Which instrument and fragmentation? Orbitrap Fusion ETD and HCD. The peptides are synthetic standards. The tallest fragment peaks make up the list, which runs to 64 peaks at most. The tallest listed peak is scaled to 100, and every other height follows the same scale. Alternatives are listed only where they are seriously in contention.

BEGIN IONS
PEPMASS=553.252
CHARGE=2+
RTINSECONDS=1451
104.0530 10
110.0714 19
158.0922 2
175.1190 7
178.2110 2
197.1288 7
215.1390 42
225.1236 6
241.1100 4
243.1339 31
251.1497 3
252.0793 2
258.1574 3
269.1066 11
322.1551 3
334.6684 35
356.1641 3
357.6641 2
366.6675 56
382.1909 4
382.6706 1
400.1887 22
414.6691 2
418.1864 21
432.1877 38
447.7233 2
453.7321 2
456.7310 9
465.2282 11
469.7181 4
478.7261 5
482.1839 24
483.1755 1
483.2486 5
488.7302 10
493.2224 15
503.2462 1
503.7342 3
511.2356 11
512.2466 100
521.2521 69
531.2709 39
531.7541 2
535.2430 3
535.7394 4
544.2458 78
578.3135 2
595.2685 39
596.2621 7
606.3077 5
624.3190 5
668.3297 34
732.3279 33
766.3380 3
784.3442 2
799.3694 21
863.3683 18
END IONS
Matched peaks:
175.1190: y1 +R
322.1551: y2 +M(ox)
482.1839: y3 +C(cam)
595.2685: y4 +L
732.3279: y5 +H
366.6675: y5^2
863.3683: y6 +M
432.1877: y6^2
488.7302: y7^2 +L
243.1339: b2 +EL
511.2356: b4 +MH
624.3190: b5 +L
784.3442: b6 +C(cam)
158.0922: y1-NH3
258.1574: y2-CH4SO
418.1864: y3-CH4SO
531.2709: y4-CH4SO
668.3297: y5-CH4SO
334.6684: y5-CH4SO^2
799.3694: y6-CH4SO
400.1887: y6-CH4SO^2
456.7310: y7-CH4SO^2
225.1236: b2-H2O
356.1641: b3-H2O
493.2224: b4-H2O
606.3077: b5-H2O
766.3380: b6-H2O
215.1390: a2
521.2521: precursor-CH4SO^2
544.2458: precursor-H2O^2
241.1100: internal MH-CO
251.1497: internal HL
269.1066: internal MH
382.1909: internal LMH
104.0530: Imm-M
110.0714: Imm-H
Plausible peptides:
1. ELMHLC(cam)M(ox)R	99%
Molecular formula: C44H76N14O13S3
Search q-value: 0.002
Observed mass: 1104.489 Da
Order taken from the database: none